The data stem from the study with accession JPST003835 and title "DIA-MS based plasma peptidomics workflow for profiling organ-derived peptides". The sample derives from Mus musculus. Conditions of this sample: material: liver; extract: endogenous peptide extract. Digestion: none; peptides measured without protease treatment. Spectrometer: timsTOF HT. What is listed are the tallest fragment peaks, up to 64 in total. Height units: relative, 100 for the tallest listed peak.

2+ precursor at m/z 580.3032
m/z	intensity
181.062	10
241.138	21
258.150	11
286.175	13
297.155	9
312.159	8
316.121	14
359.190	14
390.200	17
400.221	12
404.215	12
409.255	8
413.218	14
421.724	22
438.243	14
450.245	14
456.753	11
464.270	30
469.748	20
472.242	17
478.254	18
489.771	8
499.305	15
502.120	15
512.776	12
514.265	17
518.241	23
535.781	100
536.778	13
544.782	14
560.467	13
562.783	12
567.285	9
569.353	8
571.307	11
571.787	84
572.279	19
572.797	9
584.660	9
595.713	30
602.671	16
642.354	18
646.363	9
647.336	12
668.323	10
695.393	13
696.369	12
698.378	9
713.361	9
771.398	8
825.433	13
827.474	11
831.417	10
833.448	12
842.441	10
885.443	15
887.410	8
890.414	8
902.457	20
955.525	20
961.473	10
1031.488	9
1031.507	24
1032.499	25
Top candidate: KEAGQKALEDA
Probability correct: 95%
Close rivals: n/a
Chemical formula: C48H82N14O19; Theoretical neutral mass: 1158.5881 Da; Intensity explained: 39%; Cleavages seen: 7 of 10; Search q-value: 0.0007; Organism: Mus musculus; Order taken from the database: G4-Q5, A7-E9
Ions assigned:
- b2, 258.150
- b3-NH3, 312.159
- b9-NH3²⁺, 469.748
- b5, 514.265
- y5, 518.241
- b10²⁺, 535.781
- precursor-H2O²⁺, 571.307
- precursor-NH3²⁺, 571.787
- b6, 642.354
- b7-H2O, 695.393
- b7-NH3, 696.369
- y8, 831.417
- y9-NH3, 885.443
- y9, 902.457
- b9, 955.525
- y10, 1031.507